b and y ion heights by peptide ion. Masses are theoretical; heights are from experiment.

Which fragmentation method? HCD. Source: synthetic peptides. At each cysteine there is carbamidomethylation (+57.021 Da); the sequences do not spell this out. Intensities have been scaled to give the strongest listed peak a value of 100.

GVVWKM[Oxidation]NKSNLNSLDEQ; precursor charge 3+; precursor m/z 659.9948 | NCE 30
[1273.672, 2] b11
[1261.602, 2] y11
[1160.588, 2] b10
[959.513, 2] b8
[916.454, 12] b16++
[911.444, 1] y15++
[851.933, 52] b15++
[831.418, 4] b7
[818.389, 1] y7
[794.419, 6] b14++
[768.870, 2] y13++
[737.877, 14] b13++
[717.375, 4] b6
[694.361, 12] b12++
[637.340, 8] b11++
[631.305, 2] y11++
[591.262, 2] y5
[580.798, 3] b10++
[570.340, 1] b5
[442.245, 10] b4
[391.146, 6] y3
[276.119, 10] y2
[256.166, 25] b3
[157.097, 17] b2
[147.076, 100] y1

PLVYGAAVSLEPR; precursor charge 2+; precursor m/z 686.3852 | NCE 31
[1274.710, 5] y12
[1161.626, 35] y11
[1062.558, 64] y10
[899.495, 47] y9
[842.473, 12] y8
[771.436, 20] y7
[700.399, 13] y6
[672.372, 5] b7
[601.330, 20] y5
[531.783, 2] y10++
[530.297, 3] b5
[514.298, 3] y4
[473.276, 7] b4
[401.214, 3] y3
[310.213, 50] b3
[272.172, 26] y2
[211.144, 100] b2
[175.119, 1] y1

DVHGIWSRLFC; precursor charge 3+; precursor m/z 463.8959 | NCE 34
[1064.564, 3] b9
[951.480, 1] b8
[868.413, 5] y6
[708.346, 1] b6
[682.334, 39] y5
[606.320, 7] b10++
[595.302, 9] y4
[588.293, 2] y9++
[532.785, 33] b9++
[522.267, 20] b5
[476.243, 74] b8++
[409.183, 38] b4
[354.677, 2] b6++
[352.162, 32] b3
[326.117, 15] y2
[215.103, 3] b2
[179.048, 100] y1

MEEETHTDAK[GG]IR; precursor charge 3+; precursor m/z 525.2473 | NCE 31
[1184.602, 2] y9
[954.512, 7] y7
[817.453, 31] y6
[721.847, 100] y11++
[716.405, 17] y5
[657.326, 75] y10++
[601.378, 12] y4
[592.805, 13] y9++
[530.341, 3] y3
[528.283, 21] y8++
[477.759, 20] y7++
[390.133, 3] b3
[288.203, 5] y2
[261.090, 21] b2
[175.119, 6] y1

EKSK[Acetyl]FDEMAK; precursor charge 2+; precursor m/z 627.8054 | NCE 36
[997.466, 100] y8
[910.434, 31] y7
[906.420, 11] b7
[777.378, 12] b6
[740.328, 76] y6
[593.260, 38] y5
[563.284, 15] y9++
[515.282, 2] b4
[478.233, 45] y4
[349.190, 40] y3
[345.177, 9] b3
[258.145, 77] b2
[218.150, 72] y2
[147.113, 75] y1

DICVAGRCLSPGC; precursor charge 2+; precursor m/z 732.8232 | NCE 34
[1286.598, 2] b12
[1236.528, 6] y11
[1132.524, 28] b10
[1076.498, 9] y10
[1045.492, 6] b9
[977.429, 23] y9
[932.408, 4] b8
[906.392, 14] y8
[849.371, 1] y7
[772.377, 3] b7
[559.254, 1] b5
[488.217, 3] b4
[420.155, 13] y4
[389.149, 16] b3
[333.123, 100] y3
[236.070, 34] y2
[229.118, 9] b2
[179.048, 45] y1

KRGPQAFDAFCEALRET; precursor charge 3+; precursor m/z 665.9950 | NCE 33
[1211.536, 5] y10
[1118.574, 8] b10
[1096.509, 15] y9
[1025.472, 32] y8
[971.506, 21] b9
[938.960, 1] b16++
[934.441, 2] y16++
[900.469, 26] b8
[878.404, 94] y7
[874.438, 3] b15++
[796.388, 2] b14++
[785.442, 11] b7
[739.846, 5] b13++
[718.373, 74] y6
[704.327, 6] b12++
[639.806, 10] b11++
[638.373, 23] b6
[589.330, 71] y5
[567.336, 19] b5
[559.791, 19] b10++
[518.293, 34] y4
[513.240, 9] y8++
[486.257, 48] b9++
[450.738, 100] b8++
[439.705, 26] y7++
[439.278, 2] b4
[405.209, 34] y3
[393.224, 37] b7++
[359.690, 1] y6++
[342.225, 2] b3
[319.690, 23] b6++
[285.203, 8] b2
[284.172, 4] b5++
[249.108, 1] y2
[220.142, 1] b4++
[120.066, 13] y1

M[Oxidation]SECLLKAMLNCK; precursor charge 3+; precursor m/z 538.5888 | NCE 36
[1090.611, 3] y9
[977.527, 20] y8
[864.443, 51] y7
[736.348, 100] y6
[733.862, 13] y12++
[690.346, 13] y11++
[665.311, 53] y5
[625.825, 33] y10++
[545.809, 15] y9++
[534.270, 53] y4
[524.148, 6] b4
[489.267, 16] y8++
[432.725, 22] y7++
[421.186, 49] y3
[364.117, 10] b3
[333.159, 2] y5++
[307.143, 51] y2
[235.075, 22] b2
[147.113, 30] y1

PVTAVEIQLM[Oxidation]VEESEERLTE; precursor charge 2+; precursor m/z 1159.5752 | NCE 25
[1850.869, 18] y15
[1721.826, 19] y14
[1608.742, 47] y13
[1480.684, 56] y12
[1367.599, 62] y11
[1220.564, 54] y10
[1197.655, 29] b11
[1121.496, 51] y9
[1098.586, 20] b10
[1086.049, 46] b19++
[1035.525, 44] b18++
[992.453, 30] y8
[978.983, 32] b17++
[975.472, 13] y16++
[951.551, 59] b9
[863.411, 33] y7
[838.467, 49] b8
[776.378, 26] y6
[710.408, 72] b7
[647.336, 20] y5
[597.324, 100] b6
[468.282, 76] b5
[369.213, 65] b4
[298.176, 26] b3
[197.128, 18] b2

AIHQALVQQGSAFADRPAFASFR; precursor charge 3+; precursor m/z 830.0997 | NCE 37
[1284.648, 5] y11
[1152.585, 8] y21++
[1084.056, 63] y20++
[1020.026, 100] y19++
[984.508, 77] y18++
[951.516, 22] y8
[931.487, 3] b18++
[927.966, 62] y17++
[878.432, 47] y16++
[814.402, 22] y15++
[795.415, 47] y7
[769.392, 7] b15++
[750.373, 20] y14++
[733.436, 8] b7
[678.346, 8] y12++
[642.828, 5] y11++
[634.367, 12] b6
[627.325, 8] y5
[521.283, 30] b5
[480.257, 7] y4
[476.262, 60] y8++
[450.246, 38] b4
[409.219, 8] y3
[322.187, 77] y2
[185.128, 12] b2
[175.119, 43] y1